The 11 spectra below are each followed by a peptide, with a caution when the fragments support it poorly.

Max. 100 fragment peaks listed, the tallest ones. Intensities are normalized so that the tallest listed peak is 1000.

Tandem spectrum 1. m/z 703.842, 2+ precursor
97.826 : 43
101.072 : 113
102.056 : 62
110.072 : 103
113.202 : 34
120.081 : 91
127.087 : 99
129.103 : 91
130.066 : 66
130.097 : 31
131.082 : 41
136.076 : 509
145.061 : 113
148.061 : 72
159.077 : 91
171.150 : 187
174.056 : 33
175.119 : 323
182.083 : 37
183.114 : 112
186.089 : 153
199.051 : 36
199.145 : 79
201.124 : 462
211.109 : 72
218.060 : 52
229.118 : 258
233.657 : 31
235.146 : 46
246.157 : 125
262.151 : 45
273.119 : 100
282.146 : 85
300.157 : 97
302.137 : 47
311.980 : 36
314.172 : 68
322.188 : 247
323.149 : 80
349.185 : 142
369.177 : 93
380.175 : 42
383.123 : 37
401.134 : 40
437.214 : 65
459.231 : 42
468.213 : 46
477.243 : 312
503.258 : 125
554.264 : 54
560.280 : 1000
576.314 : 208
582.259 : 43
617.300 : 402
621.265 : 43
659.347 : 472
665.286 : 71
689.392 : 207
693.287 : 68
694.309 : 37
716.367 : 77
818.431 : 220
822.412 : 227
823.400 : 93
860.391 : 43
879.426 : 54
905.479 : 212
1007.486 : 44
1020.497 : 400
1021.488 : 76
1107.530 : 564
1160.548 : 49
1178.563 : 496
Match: EVASN(deam)SELVQSSR
ID confidence: high
Fragment annotation: y10 1107.530, y11 1178.563, a2 201.124, y9 1020.497, y1 175.119, y4 477.243, b2 229.118, y7 818.431, y8 905.479, y5 576.314, y6 689.392, y3 349.185, imm(Q) 101.072, b3 300.157, b4-H2O 369.177, AS internal 159.077, b3-H2O 282.146, b2-H2O 211.109, a1 102.056, y10 2+ 554.264, y11-H2O 1160.548, y2 262.151, y4-H2O 459.231, AS-CO internal 131.082

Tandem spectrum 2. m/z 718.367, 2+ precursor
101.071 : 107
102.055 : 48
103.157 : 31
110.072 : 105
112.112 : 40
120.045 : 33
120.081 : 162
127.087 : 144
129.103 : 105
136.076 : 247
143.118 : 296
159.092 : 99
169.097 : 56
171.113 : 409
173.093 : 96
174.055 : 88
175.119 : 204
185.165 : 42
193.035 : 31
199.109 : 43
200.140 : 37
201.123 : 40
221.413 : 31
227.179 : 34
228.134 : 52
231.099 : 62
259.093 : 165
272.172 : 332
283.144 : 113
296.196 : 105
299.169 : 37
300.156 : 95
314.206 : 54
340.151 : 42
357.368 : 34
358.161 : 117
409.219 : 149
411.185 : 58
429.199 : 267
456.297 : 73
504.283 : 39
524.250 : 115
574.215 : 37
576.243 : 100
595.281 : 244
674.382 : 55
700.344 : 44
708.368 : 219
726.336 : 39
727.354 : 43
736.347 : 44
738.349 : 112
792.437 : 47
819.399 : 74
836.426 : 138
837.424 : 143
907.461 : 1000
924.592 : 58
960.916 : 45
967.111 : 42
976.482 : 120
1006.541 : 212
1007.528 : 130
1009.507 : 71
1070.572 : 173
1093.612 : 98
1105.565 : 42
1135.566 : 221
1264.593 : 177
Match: AVEEVAQLADAYR picked at isotope +1
ID confidence: high
Fragment annotation: y8 907.461, b2 171.113, a2 143.118, b4 429.199, imm(Y) 136.076, y5 595.281, y10 1135.566, y6 708.368, y9 1006.541, y1 175.119, EE internal 259.093, y3 409.219, y7 M+1 837.424, y7 836.426, VEE internal 358.161, y4 524.250, imm(Q) 101.071, b3 300.156, y7-NH3 819.399, EE-CO internal 231.099, b4-H2O 411.185, imm(E) 102.055, b7 727.354, VEE-H2O internal 340.151, VAQ internal 299.169

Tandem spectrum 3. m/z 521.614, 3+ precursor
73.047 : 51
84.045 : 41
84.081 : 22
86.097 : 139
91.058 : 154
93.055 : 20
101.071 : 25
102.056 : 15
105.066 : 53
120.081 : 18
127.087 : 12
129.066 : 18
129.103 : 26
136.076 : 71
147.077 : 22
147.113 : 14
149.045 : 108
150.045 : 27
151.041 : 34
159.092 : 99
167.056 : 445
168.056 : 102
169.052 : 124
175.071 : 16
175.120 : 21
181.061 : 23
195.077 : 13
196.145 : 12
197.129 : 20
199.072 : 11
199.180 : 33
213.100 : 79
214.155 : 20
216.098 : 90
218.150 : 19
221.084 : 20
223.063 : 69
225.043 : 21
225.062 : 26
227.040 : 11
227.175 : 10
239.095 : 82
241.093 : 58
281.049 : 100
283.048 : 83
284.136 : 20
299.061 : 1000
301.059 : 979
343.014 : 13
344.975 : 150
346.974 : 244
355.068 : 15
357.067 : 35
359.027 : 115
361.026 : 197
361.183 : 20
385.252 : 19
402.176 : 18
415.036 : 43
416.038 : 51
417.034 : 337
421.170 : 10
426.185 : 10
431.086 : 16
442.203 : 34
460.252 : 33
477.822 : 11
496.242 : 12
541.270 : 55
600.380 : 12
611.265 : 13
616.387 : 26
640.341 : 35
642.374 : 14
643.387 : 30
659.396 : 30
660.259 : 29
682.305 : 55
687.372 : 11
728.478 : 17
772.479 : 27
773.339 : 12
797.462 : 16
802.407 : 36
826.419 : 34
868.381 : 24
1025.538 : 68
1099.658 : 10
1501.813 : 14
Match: QEYEQLIAK(carb)NRK
ID confidence: very low
Fragment annotation: imm(L/I) 86.097, imm(Y) 136.076, imm(E-H2O) 84.045, y5 659.396, b5-H2O 660.259, y6 772.479, y1-H2O 129.103, a1 101.071, imm(K-NH3) 84.081, imm(E) 102.056, y1 147.113, y5-NH3 642.374, b6-H2O 773.339, b3 421.170

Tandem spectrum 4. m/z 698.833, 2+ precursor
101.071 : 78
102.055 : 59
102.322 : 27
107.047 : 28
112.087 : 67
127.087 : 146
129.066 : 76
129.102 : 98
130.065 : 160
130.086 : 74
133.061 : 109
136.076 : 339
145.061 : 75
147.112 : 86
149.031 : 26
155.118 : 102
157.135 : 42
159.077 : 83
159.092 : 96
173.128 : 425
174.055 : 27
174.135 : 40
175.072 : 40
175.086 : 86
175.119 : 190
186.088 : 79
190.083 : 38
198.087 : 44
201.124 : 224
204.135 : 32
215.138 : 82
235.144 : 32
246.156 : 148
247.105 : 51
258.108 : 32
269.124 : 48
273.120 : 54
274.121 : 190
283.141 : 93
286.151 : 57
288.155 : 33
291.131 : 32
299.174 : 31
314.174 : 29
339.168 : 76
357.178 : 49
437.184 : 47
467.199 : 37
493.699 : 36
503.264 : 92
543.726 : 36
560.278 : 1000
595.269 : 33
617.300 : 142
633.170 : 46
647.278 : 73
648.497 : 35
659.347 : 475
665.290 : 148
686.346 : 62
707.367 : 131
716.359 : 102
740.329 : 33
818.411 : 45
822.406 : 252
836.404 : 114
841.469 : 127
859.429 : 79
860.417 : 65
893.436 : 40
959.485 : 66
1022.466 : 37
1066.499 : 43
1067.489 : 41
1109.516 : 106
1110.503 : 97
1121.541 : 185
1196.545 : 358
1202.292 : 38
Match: SLSSE(cam)EGFEQVK
ID confidence: low
Runners-up: SLSSEE(cam)GFEQVK [very low]
The peaks do not settle the modification site.
Fragment annotation (first sequence): a2 173.128, y10 1196.545, b2 201.124, y6 707.367, y7 836.404, y9 1109.516, y1-H2O 129.102, y1 147.112, imm(Q) 101.071, y1-NH3 130.086, imm(E) 102.055, b4-H2O 357.178, y7-H2O 818.411, y8 1022.466, b3 288.155

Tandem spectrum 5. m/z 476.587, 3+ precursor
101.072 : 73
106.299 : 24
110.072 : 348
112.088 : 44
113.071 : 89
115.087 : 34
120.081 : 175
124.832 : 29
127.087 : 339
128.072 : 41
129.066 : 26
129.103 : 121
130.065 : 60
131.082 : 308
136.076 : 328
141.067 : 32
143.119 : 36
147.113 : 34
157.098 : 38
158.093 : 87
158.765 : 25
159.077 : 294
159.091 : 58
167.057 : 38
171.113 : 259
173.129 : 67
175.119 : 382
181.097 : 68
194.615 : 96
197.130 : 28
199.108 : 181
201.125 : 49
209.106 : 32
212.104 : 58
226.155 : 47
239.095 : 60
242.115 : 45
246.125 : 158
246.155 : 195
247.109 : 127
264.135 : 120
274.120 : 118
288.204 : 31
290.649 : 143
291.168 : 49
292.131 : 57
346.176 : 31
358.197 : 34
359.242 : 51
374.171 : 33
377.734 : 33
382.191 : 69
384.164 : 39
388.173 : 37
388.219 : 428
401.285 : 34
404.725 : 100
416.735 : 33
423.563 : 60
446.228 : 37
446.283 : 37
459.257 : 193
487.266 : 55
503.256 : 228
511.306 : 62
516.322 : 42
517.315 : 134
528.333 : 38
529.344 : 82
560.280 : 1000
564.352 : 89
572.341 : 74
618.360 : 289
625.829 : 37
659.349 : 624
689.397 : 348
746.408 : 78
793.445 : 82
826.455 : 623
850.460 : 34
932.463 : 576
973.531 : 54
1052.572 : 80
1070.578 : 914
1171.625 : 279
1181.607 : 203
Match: ASPTPFHATASLAR picked at isotope +1
ID confidence: high
Fragment annotation: y10 1070.578, y8 826.455, y1 175.119, imm(H) 110.072, y7 689.397, a2 131.082, b2 159.077, y6 618.360, y11 1171.625, PT-CO internal 171.113, b12 1181.607, y2 246.155, PT internal 199.108, imm(F) 120.081, y5 517.315, y8-H2O 2+ 404.725, y1-NH3 158.093, y10-H2O 1052.572, PFH internal 382.191, PT-H2O internal 181.097, SL-CO internal 173.129, y12 3+ 423.563, y9 2+ 487.266, y9 973.531, y3 359.242, SL internal 201.125, imm(R-NH3) 112.088, b2-H2O 141.067, TPF internal 346.176

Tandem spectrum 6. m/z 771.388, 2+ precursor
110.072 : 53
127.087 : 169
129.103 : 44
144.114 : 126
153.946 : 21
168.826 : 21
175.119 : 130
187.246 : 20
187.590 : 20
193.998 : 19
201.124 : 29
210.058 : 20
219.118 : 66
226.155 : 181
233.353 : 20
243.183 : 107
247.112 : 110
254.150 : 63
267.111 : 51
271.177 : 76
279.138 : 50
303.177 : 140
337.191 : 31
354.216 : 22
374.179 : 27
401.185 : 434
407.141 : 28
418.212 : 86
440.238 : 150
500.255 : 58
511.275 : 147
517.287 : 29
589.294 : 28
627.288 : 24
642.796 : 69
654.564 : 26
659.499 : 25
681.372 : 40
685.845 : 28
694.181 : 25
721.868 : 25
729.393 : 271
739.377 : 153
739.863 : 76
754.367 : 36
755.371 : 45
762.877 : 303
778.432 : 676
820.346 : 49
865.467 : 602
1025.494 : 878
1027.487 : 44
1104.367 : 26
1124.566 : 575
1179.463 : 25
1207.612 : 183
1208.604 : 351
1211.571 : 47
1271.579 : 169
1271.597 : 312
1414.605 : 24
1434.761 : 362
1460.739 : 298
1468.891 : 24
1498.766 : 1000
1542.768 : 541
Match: K(carb)VM(ox)VC(cam)SPGLAHQR
ID confidence: fairly high
Fragment annotation: y9 1025.494, y7 778.432, y8 865.467, y10 1124.566, b3-NH3 401.185, y11 1271.597, precursor-NH3 2+ 762.877, y3 440.238, y4 511.275, y2 303.177, y1 175.119, a1 144.114, VM(ox) internal 247.112, a2 243.183, b3 418.212, b2 271.177, VM(ox)-CO internal 219.118, b2-NH3 254.150, b4-NH3 500.255, imm(H) 110.072, y6 681.372, b4 517.287, y12 2+ 685.845, M(ox)VC(cam) internal 407.141, b3-CH4SO 354.216

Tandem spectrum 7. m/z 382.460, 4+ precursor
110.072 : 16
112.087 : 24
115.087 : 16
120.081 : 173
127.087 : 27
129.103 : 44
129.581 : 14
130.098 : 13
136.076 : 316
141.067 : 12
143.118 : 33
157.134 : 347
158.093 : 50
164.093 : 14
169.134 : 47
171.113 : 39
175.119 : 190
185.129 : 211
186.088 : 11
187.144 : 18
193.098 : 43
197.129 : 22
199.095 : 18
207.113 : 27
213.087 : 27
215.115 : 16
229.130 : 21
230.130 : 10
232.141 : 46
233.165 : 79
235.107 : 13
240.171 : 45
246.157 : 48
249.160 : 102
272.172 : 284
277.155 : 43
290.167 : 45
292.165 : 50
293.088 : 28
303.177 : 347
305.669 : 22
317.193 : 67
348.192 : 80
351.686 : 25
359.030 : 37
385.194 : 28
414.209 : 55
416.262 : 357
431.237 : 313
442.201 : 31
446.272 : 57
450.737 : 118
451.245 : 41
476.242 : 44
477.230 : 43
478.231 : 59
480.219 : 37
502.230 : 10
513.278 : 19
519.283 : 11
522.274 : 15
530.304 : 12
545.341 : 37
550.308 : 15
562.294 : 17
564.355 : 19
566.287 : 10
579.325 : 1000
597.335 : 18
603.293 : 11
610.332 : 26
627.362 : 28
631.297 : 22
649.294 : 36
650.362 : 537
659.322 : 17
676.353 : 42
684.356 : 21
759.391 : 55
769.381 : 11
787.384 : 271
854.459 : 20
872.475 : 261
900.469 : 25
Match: LGVN(deam)HHQIPVNAAR
ID confidence: medium
Runners-up: LGVNHHQ(deam)IPVNAAR [very low]
The peaks do not settle the modification site.
Fragment annotation (first sequence): y4 431.237, b7 787.384, a8 872.475, y1 175.119, b8 2+ 450.737, y3 317.193, a7 759.391, y4-NH3 414.209, y1-NH3 158.093, y2 246.157, b2 171.113, a2 143.118, y6 627.362, b7-H2O 2+ 385.194, y6-NH3 610.332, b8 900.469, imm(R-NH3) 112.087, y6-NH3 2+ 305.669, y2-NH3 229.130, y5-NH3 513.278, b6 659.322, imm(H) 110.072, b5 522.274, y5 530.304, b7-H2O 769.381

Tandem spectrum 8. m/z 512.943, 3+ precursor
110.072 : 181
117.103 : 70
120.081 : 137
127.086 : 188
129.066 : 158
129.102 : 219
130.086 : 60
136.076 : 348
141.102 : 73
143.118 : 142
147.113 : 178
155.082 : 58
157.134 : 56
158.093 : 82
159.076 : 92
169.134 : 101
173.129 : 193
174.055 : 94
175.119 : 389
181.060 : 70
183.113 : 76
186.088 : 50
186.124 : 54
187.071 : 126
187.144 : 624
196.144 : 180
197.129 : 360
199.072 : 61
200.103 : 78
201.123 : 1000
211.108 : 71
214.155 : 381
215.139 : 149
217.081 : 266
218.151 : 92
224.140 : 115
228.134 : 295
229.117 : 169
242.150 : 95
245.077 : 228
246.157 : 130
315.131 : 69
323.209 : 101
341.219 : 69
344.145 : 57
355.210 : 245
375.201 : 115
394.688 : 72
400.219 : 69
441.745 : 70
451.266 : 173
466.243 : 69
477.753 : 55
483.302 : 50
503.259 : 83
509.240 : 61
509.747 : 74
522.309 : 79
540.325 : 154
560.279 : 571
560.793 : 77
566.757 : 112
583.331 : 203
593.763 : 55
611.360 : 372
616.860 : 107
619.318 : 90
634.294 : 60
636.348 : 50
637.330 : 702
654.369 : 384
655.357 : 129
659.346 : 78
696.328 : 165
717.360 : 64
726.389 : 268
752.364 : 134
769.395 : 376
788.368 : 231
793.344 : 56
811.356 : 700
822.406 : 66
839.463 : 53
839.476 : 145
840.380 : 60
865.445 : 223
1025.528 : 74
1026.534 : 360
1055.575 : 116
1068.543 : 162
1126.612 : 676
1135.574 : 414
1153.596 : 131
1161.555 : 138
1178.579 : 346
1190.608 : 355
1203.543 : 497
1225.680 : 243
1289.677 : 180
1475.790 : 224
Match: unidentified

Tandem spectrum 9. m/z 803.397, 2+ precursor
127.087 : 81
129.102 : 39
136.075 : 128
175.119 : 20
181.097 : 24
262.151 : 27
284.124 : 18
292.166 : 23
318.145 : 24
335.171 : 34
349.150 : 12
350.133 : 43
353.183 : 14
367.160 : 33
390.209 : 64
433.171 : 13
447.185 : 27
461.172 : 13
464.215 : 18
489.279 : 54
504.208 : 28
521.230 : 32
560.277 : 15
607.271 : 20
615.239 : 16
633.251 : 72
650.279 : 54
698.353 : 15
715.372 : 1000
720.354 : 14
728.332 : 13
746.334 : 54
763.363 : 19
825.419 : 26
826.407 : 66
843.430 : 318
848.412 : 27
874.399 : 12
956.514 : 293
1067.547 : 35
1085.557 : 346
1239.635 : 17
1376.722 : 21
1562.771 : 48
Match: ADYK(carb)ELQPEVQSR
ID confidence: fairly high
Fragment annotation: y6 715.372, y9 1085.557, y7 843.430, y8 956.514, imm(Y) 136.075, b5-NH3 633.251, y7-NH3 826.407, y3 390.209, b5 650.279, b6-NH3 746.334, y4 489.279, b3 350.133, y9-H2O 1067.547, YK(carb) internal 335.171, b4 521.230, b4-NH3 504.208, y2 262.151, y7-H2O 825.419, y1 175.119, b6 763.363, YK(carb)E internal 464.215, y10-NH3 1239.635, y6-NH3 698.353, b7-NH3 874.399

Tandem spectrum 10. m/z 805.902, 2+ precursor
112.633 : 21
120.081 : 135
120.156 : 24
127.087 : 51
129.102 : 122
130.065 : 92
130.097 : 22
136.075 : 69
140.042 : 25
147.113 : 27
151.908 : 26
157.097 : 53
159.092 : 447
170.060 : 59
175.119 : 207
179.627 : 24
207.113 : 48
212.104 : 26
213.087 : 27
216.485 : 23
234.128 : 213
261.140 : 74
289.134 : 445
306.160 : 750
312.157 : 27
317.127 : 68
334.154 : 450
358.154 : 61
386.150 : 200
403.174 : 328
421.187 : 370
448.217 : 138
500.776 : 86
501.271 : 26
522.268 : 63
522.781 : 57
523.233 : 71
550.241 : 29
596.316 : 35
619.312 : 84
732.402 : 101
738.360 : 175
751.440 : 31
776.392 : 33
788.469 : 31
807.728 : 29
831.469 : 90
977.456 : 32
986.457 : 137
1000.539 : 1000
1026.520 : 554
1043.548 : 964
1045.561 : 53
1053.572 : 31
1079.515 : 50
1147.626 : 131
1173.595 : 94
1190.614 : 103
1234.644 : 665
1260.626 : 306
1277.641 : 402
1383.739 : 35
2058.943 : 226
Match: WFSFPDVLK(carb)SADR
ID confidence: fairly high
Fragment annotation: y9 1043.548, a2 306.160, y9-NH3 1026.520, b2 334.154, imm(W) 159.092, y11 1277.641, b3 421.187, b3-H2O 403.174, y11-NH3 1260.626, y1 175.119, y4 448.217, imm(F) 120.081, y10 1190.614, y6 732.402, y10-NH3 1173.595, y7 831.469, y5 619.312, b4-H2O 550.241, PDV internal 312.157, PD internal 213.087

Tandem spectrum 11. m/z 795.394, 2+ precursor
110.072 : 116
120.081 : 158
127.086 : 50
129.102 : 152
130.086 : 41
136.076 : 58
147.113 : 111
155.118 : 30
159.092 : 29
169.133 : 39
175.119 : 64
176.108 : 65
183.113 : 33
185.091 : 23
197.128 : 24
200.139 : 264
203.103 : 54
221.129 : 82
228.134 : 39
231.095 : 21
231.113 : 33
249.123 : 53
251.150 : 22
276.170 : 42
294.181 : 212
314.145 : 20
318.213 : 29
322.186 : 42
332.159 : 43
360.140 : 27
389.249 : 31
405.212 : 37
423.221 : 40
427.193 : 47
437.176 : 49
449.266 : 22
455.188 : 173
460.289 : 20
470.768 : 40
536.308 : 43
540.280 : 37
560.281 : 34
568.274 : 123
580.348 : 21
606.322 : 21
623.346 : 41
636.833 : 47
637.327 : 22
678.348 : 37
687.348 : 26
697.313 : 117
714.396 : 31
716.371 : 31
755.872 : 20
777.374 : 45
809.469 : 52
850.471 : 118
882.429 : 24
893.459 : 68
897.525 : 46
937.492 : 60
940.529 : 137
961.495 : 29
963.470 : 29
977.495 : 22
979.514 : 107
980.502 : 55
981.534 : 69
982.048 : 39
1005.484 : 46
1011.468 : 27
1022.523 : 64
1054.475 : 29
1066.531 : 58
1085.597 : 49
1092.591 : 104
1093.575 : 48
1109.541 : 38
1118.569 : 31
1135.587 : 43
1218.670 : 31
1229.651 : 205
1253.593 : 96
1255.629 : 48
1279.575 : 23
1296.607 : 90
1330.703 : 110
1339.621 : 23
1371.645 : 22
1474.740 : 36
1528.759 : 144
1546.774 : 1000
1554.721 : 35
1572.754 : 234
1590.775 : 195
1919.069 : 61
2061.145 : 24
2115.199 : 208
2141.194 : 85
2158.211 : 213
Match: DTTHLEGK(carb)ELEFK
ID confidence: medium
Fragment annotation: y2 294.181, b4 455.188, imm(F) 120.081, y1-H2O 129.102, b5 568.274, b6 697.313, imm(H) 110.072, y1 147.113, b11 1296.607, y7 893.459, y8 1022.523, b4-H2O 437.176, y10-NH3 1255.629, a4 427.193, y10 2+ 636.833, y8-NH3 1005.484, y9 1135.587, y4 536.308, y2-H2O 276.170, y1-NH3 130.086, y3 423.221, y3-H2O 405.212, a5 540.280, y11-H2O 2+ 678.348, y12 1474.740, y9-NH3 1118.569, b9 1054.475, y11 2+ 687.348, b11-NH3 1279.575

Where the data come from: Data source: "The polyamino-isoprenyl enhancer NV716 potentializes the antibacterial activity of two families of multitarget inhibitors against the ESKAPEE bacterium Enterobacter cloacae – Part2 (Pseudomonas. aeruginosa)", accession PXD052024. The biological material was derived from Pseudomonas aeruginosa BWHPSA046. Target proteins of the cyclophostin/cyclipostin analog inhibitor probe CyC32yne were captured from a total lysate of Pseudomonas aeruginosa PAO1 by click-chemistry activity-based protein profiling. Probe-treated lysate was compared with a DMSO control lysate by label-free proteomics. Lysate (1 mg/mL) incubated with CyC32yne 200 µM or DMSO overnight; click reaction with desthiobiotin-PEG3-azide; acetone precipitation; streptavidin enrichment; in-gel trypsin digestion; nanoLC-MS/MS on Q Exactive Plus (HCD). The proteins were cleaved with trypsin. Acquired on Q Exactive Plus. These are deconvoluted peaks, so an ion of higher charge, the precursor included, can appear at its 1+ m/z.